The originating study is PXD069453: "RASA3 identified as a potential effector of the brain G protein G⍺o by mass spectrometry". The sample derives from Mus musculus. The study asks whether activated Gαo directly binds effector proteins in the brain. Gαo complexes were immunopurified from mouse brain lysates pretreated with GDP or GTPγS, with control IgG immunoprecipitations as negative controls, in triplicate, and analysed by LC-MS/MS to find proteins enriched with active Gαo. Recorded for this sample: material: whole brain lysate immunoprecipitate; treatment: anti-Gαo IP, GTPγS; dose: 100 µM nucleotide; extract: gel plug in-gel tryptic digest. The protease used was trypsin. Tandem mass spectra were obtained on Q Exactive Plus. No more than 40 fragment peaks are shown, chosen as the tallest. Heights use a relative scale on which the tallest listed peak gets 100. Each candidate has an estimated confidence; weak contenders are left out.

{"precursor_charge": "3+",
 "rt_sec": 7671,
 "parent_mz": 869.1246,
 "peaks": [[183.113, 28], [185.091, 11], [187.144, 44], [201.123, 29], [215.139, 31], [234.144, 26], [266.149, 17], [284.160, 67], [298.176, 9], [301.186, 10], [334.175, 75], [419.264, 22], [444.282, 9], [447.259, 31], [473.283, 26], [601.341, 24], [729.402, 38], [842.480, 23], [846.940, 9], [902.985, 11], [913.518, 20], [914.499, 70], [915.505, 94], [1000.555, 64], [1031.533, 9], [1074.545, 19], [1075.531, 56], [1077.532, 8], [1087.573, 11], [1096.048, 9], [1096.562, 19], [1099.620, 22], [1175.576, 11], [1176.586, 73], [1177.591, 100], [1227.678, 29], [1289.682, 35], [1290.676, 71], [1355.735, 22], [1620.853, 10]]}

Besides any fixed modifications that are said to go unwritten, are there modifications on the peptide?
The answer is no.

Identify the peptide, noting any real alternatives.
VTTLEEQLAGAHQQVSALQQGAGIR, high

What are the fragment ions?
| m/z | ion |
|---|---|
| 183.113 | b2-H2O |
| 187.144 | internal TL-CO |
| 201.123 | b2 |
| 215.139 | internal TL |
| 284.160 | b3-H2O |
| 473.283 | y5 |
| 601.341 | y6 |
| 729.402 | y7 |
| 842.480 | y8 |
| 846.940 | b16++ |
| 902.985 | y18++ |
| 913.518 | y9 |
| 1000.555 | y10 |
| 1031.533 | y20++ |
| 1096.048 | y21++ |
| 1096.562 | b11-NH3 |
| 1099.620 | y11 |
| 1227.678 | y12 |
| 1355.735 | y13 |
| 1620.853 | y16 |